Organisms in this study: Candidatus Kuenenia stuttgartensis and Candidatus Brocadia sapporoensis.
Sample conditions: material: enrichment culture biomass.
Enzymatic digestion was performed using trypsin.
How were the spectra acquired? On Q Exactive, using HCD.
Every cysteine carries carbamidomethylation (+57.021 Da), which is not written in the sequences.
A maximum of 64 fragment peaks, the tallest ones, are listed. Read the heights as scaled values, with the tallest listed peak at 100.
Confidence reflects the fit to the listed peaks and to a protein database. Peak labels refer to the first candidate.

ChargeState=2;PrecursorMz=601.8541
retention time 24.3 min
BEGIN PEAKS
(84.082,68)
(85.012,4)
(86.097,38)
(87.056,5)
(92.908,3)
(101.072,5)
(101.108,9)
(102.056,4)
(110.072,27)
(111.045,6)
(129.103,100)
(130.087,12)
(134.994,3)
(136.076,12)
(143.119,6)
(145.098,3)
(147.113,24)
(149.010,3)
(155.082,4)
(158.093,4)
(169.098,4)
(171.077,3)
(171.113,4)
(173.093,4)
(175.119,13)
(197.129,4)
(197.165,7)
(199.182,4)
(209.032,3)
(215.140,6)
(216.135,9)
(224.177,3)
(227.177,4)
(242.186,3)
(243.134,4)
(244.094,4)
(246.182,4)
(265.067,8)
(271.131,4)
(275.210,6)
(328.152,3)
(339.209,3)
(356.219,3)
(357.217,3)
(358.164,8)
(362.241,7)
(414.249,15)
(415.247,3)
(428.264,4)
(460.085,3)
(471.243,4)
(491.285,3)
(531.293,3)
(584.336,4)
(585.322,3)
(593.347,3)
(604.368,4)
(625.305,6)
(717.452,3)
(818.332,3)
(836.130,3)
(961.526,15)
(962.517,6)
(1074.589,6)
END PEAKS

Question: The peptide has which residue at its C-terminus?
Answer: K, lysine.

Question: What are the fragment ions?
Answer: y_1 = 147.113, y_2 = 275.210, y_3 = 362.241, y_4 = 491.285, y_5 = 604.368, y_6 = 717.452, y_8 = 961.526, b_2 = 242.186, b_3 = 357.217, y_1-H2O = 129.103, y_1-NH3 = 130.087, b_2-H2O = 224.177, b_3-H2O = 339.209, a_1 = 101.108, parent-NH3^2 = 593.347, internal ELL = 356.219, internal LDE = 358.164, internal LDEL = 471.243, imm. K-NH3 = 84.082, imm. L/I = 86.097, imm. E = 102.056

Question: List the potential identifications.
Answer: KLDELLESKK, probability 99%

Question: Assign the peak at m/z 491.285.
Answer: m/z 491.285 is identified as y_4, representing the last 4 residues (ESKK), charge 1+.

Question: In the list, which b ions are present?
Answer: b2 and b3.

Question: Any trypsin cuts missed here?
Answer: 2 missed: after K1 and K9.